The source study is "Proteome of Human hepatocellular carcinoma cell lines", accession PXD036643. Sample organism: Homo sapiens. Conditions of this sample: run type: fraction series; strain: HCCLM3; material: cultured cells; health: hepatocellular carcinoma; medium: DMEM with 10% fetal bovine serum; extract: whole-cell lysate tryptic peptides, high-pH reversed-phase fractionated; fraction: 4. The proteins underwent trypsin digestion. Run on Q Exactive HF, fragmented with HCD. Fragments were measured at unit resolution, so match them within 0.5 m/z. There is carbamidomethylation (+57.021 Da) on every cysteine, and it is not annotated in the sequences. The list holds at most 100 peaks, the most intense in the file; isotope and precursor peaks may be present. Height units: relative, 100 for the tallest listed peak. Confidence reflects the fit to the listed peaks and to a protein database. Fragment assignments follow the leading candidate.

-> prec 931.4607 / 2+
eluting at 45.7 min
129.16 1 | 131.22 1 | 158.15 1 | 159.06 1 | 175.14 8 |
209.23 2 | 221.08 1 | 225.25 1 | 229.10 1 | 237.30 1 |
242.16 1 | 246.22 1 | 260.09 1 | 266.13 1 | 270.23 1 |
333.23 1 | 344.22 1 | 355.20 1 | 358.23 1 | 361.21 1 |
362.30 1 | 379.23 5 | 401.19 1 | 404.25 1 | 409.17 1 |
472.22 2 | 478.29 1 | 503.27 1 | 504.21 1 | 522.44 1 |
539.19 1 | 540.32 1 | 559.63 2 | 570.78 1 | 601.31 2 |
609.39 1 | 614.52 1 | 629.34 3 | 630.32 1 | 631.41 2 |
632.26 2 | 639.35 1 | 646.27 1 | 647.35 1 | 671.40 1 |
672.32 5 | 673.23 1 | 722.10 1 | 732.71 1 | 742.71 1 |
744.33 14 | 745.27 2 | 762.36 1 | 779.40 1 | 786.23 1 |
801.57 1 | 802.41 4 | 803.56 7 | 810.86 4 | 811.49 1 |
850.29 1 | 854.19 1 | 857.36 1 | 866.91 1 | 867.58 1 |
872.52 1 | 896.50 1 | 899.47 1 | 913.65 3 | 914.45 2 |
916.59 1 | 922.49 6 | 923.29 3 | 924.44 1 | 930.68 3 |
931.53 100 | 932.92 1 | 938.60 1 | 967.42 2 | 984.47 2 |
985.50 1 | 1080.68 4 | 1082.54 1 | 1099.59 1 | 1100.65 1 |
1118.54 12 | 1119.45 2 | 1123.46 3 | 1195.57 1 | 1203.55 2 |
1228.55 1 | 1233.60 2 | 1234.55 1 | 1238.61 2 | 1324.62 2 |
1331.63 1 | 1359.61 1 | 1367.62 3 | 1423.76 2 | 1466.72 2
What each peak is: 175.14 is y1; 246.22 is y2; 333.23 is y3; 404.25 is y4; 503.27 is y5; 631.41 is y6; 762.36 is y7; 1118.54 is y11; 1233.60 is y12; 810.86 is y15++; 242.16 is b2; 379.23 is b3; 478.29 is b4; 629.34 is b5; 744.33 is b6; 1359.61 is b12; 158.15 is y1-NH3; 229.10 is y2-NH3; 1367.62 is y13-NH3; 1466.72 is y14-NH3; 225.25 is b2-NH3; 361.21 is b3-H2O; 1082.54 is b10-H2O; 601.31 is a5; 872.52 is a8; 1203.55 is a11; 1331.63 is a12; 922.49 is parent-H2O++; 630.32 is b5 iso1; 745.27 is b6 iso1; 1119.45 is y11 iso1; 1234.55 is y12 iso1
Proposed peptide: LQHVEDGVLSMQVASAR with a sodium ion in place of a proton (+21.982 Da) (unlocalised)
ID confidence: strong, 90%
Precursor neutral mass: 1860.907 Da